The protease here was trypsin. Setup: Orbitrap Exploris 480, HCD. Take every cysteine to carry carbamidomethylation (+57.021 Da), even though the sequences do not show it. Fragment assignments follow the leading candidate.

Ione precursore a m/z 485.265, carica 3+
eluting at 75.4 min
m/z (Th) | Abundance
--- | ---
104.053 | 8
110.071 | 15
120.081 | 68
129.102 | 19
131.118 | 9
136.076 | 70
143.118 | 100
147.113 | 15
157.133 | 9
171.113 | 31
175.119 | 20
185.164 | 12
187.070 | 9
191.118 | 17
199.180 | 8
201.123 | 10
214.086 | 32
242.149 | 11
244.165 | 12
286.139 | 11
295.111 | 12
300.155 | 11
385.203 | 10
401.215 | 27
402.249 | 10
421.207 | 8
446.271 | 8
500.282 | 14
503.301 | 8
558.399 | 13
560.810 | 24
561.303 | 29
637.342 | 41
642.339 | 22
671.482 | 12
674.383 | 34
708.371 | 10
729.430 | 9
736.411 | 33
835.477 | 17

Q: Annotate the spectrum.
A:
y1	175.12
y3	401.22
y4	500.28
y5	637.34
y6	736.41
y7	835.48
y9^2	503.30
y10^2	560.81
y11^2	642.34
b2	171.11
a2	143.12
internal DGL	286.14
Imm-H	110.07
Imm-Y	136.08

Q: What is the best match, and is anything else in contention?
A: AVYDGLVVHVPER
Est. probability: 0.99

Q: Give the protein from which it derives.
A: Ferredoxin, 2Fe-2S (fdxB2, Q1MFY3, Rhizobium johnstonii), residues 92 to 104 (other genes whose proteins hold it: 1).

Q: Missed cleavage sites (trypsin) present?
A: Zero missed sites.

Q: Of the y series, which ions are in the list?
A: y1, y3, y4, y5, y6, y7, y9, y10 and y11.